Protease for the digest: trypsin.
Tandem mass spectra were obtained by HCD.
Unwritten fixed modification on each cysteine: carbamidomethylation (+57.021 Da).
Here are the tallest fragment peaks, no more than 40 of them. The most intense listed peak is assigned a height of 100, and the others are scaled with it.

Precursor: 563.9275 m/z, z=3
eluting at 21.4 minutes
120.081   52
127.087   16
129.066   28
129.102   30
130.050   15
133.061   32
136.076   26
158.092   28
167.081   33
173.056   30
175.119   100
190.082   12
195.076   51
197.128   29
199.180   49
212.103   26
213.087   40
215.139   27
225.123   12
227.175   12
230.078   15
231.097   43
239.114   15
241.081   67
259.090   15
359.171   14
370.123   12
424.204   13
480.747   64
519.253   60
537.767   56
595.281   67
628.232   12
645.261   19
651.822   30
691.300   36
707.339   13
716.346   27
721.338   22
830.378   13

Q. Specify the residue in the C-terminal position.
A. R, that is, arginine.

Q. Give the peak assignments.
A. y1-NH3 = 158.09; int. GD = 173.06; y1 = 175.12; int. DN = 230.08; a2 = 231.10; b2-H2O = 241.08; b2 = 259.09; b3-H2O = 370.12; y8 2+ = 424.20; y9 2+ = 480.75; y5 = 519.25; y10 2+ = 537.77; y11 2+ = 595.28; y12 2+ = 651.82; y7 = 691.30; y13-H2O 2+ = 707.34; y13 2+ = 716.35; y8-NH3 = 830.38

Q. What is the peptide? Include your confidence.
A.
#1 EEELDNLRGDGTGER | 0.99

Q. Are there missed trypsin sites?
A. Yes; the enzyme missed 1, after R8.

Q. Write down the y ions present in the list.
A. y1, y5, y7, y8, y9, y10, y11, y12 and y13.